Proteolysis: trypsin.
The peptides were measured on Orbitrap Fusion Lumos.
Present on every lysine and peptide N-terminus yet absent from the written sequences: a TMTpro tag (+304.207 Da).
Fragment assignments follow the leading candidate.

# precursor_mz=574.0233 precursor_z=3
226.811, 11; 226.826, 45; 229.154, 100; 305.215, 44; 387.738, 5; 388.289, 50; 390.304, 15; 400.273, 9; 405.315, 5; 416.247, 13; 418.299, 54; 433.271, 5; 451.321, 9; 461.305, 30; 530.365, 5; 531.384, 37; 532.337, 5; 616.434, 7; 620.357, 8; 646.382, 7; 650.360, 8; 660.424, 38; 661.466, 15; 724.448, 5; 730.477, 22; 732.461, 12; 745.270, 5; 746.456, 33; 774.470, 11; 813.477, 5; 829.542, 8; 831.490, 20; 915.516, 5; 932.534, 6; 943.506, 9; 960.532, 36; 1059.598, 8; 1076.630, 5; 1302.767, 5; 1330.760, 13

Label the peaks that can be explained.
| m/z | ion |
|---|---|
| 229.154 | y2 |
| 305.215 | tag ion |
| 390.304 | a1 |
| 418.299 | b1 |
| 530.365 | KP internal |
| 531.384 | b2 |
| 660.424 | b3 |
| 746.456 | b8^2+ |
| 774.470 | b4 |
| 813.477 | b5-H2O |
| 831.490 | b5 |
| 932.534 | a6 |
| 943.506 | b6-NH3 |
| 960.532 | b6 |
| 1059.598 | b7 |
| 1302.767 | y9 |

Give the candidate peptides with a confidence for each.
ILENGEVKPL 0.99

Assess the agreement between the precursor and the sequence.
The error is +3.1 ppm, given a calculated m/z of 574.0215.

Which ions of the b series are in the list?
b1, b2, b3, b4, b5, b6, b7 and b8.

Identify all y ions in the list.
y2 and y9.

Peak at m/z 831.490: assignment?
Ion: b5. m/z: 831.490. Corresponds to the first 5 residues (ILENG), charge 1+.